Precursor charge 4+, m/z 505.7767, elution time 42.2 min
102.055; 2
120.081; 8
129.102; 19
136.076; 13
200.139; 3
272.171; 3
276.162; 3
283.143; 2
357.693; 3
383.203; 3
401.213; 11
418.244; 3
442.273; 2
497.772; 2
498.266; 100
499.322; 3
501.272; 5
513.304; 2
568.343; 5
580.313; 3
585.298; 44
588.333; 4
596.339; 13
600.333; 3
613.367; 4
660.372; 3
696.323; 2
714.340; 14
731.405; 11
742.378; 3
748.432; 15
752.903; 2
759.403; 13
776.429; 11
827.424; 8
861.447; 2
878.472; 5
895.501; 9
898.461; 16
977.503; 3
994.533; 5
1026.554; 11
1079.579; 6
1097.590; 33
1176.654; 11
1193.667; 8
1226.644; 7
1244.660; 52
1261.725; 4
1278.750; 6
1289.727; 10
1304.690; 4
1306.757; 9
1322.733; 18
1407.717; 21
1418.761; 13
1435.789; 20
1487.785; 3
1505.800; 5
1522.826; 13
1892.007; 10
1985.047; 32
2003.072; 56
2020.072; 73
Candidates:
1. KKELNYFAKALESPERP - 99%
Calculated mass: 2019.0789 Da
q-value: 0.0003
Protein: Phosphoglycerate kinase 1 (PGK1, Q3T0P6)
Residues: 191-207
Protein's organism: Bos taurus
Neutral mass: 2019.078 Da
Order taken from the database: E3-L4, R16-P17
Fragment matches:
m/z 102.055: immonium E
m/z 120.081: immonium F
m/z 129.102: b2^2
m/z 136.076: immonium Y
m/z 200.139: int AK
m/z 272.171: y2
m/z 383.203: y3-18
m/z 401.213: y3
m/z 418.244: int FAKA
m/z 497.772: b8^2
m/z 498.266: y4
m/z 499.322: b4
m/z 501.272: p-18^4
m/z 585.298: y5
m/z 588.333: b10-18^2
m/z 596.339: b5-17
m/z 613.367: b5
m/z 696.323: y6-18
m/z 714.340: y6
m/z 748.432: a6
m/z 752.903: b13-18^2
m/z 759.403: b6-17
m/z 776.429: b6
m/z 827.424: y7
m/z 898.461: y8
m/z 977.503: b8-17
m/z 994.533: b8
m/z 1026.554: y9
m/z 1079.579: y10-18
m/z 1097.590: y10
m/z 1193.667: b10
m/z 1226.644: y11-18
m/z 1244.660: y11
m/z 1278.750: a11
m/z 1289.727: b11-17
m/z 1306.757: b11
m/z 1407.717: y12
m/z 1418.761: b12-17
m/z 1435.789: b12
m/z 1505.800: b13-17
m/z 1522.826: b13
m/z 2020.072: p

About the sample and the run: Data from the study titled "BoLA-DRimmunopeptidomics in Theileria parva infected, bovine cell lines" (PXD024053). Material from Bos taurus was analysed. Prep note: protease digestion skipped.